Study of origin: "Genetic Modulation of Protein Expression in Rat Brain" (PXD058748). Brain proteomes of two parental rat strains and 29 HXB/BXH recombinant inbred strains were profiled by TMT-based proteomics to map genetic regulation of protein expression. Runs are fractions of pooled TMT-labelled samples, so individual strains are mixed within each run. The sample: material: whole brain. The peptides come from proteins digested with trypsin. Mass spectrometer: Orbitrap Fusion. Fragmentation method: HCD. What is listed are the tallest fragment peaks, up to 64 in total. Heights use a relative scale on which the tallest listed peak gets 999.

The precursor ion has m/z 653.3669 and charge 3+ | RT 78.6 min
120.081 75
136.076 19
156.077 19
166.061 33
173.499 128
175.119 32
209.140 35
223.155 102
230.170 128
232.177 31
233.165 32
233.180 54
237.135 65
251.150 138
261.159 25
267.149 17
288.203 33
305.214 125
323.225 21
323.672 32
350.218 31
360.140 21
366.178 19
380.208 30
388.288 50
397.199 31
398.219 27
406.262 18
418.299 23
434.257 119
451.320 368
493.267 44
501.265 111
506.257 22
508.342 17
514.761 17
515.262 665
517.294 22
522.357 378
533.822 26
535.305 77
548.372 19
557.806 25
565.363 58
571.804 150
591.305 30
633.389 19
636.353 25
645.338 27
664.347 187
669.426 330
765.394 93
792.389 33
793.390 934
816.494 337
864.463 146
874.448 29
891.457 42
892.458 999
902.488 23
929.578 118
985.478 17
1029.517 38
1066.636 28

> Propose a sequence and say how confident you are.
[+304.2071]-ETEEVHLFFAK[+304.2071]
Confidence: near certain

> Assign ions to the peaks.
451.32  y1
522.36  y2
669.43  y3
816.49  y4
929.58  y5
1066.64  y6
533.82  y6 2+
434.26  b1
535.31  b2
664.35  b3
793.39  b4
892.46  b5
1029.52  b6
515.26  b6 2+
571.80  b7 2+
645.34  b8 2+
517.29  b2-H2O
874.45  b5-H2O
506.26  b6-H2O 2+
406.26  a1
636.35  a3
765.39  a4
864.46  a5
209.14  internal VH-CO
223.16  internal HL-CO
233.17  internal LF-CO
237.14  internal VH
251.15  internal HL
261.16  internal LF
350.22  internal VHL
360.14  internal TEE
366.18  internal EVH
398.22  internal HLF
120.08  imm F
305.21  intact tag

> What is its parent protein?
Rho guanine nucleotide exchange factor 9 (Arhgef9, Q9QX73), residues 405 to 415.

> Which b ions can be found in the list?
b1, b2, b3, b4, b5, b6, b7 and b8.